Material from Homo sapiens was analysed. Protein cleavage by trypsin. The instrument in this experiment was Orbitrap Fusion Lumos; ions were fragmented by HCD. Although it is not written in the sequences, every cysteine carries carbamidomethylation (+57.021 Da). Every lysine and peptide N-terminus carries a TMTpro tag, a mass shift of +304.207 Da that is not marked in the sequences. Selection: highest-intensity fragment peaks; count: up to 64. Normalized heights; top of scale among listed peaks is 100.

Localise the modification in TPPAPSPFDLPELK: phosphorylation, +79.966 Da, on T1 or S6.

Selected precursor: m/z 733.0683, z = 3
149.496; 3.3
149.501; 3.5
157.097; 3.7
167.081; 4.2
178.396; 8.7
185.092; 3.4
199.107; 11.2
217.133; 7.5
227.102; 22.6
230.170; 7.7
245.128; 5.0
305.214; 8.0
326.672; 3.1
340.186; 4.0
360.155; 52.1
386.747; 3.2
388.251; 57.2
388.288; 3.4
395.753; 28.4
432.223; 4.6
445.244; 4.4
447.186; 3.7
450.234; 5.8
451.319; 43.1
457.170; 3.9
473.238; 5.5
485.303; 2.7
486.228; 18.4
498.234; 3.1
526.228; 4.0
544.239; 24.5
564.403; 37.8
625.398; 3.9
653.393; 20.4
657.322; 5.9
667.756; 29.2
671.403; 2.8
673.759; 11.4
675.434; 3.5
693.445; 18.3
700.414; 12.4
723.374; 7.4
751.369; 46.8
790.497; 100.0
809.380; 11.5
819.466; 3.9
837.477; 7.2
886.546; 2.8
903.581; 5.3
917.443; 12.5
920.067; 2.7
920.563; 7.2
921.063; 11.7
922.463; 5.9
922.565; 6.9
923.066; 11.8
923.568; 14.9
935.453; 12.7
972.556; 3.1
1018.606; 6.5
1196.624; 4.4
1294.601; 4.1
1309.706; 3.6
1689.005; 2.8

b1+ at 486.228 and b4+ at 751.369 will fit T1 but will not fit S6. T1 is the site: T[Phospho]PPAPSPFDLPELK.

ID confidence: 0.99
Assignments: 451.319 -> y1+, 564.403 -> y2+, 693.445 -> y3+, 790.497 -> y4+, 395.753 -> y4++, 903.581 -> y5+, 1018.606 -> y6+, 486.228 -> b1+, 751.369 -> b4+, 935.453 -> b6+, 1294.601 -> b9+, 675.434 -> y3-H2O+, 386.747 -> y4-H2O++, 485.303 -> b2-H3PO4+, 653.393 -> b4-H3PO4+, 837.477 -> b6-H3PO4+, 917.443 -> b6-H2O+, 1196.624 -> b9-H3PO4+, 1309.706 -> b10-H3PO4+, 723.374 -> a4+, 157.097 -> internal-PS-CO, 167.081 -> internal-PS-H2O, 185.092 -> internal-PS, 199.107 -> internal-PE-CO, 217.133 -> internal-PF-CO, 227.102 -> internal-PE, 245.128 -> internal-PF, 340.186 -> internal-LPE, 360.155 -> internal-PFD, 447.186 -> internal-SPFD, 450.234 -> internal-PPAPS, 473.238 -> internal-PFDL, 544.239 -> internal-PSPFD, 657.322 -> internal-PSPFDL, 305.214 -> tag ion